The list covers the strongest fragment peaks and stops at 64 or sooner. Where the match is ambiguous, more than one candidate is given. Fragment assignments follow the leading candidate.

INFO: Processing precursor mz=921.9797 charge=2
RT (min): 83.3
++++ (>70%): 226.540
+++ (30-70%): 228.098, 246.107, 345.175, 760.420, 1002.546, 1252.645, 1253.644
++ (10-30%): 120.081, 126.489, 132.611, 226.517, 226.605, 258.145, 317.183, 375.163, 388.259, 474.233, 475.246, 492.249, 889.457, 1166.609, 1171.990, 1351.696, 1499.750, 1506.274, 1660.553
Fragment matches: 120.081 = immonium F, 228.098 = b3-H2O, 246.107 = b3, 258.145 = y2-NH3, 317.183 = a4, 345.175 = b4, 388.259 = y3, 474.233 = b5-H2O, 492.249 = b5, 760.420 = y7, 889.457 = y8, 1002.546 = y9, 1252.645 = y11, 1253.644 = y11 M+1, 1351.696 = y12
Best match: SSAVFVSYIEGDSIIQK
Chance of being right: 0.99
Alternative assignments: none found
PTMs: none; Chemical formula: C83H131N19O28; Calculated monoisotopic mass: 1841.9411 Da; Error: +2.0 ppm; Cleavages seen: 8 of 16; Source protein: DUF3352 domain-containing protein (Ferpe_0978, H9UC45); Location: 392-408; Measured neutral mass: 1841.945 Da; Order not shown by the fragments: S1-A3, S7-Y8, G11-I14, I15-K17

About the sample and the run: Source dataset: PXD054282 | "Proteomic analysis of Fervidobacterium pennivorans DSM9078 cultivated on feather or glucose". Derived from Fervidobacterium pennivorans DSM 9078. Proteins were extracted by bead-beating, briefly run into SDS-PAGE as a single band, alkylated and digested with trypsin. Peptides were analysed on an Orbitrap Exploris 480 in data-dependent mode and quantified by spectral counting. The sample: strain: DSM 9078; genome: CP003260. The peptides result from digestion with trypsin. Tandem mass spectra were obtained on Orbitrap Exploris 480.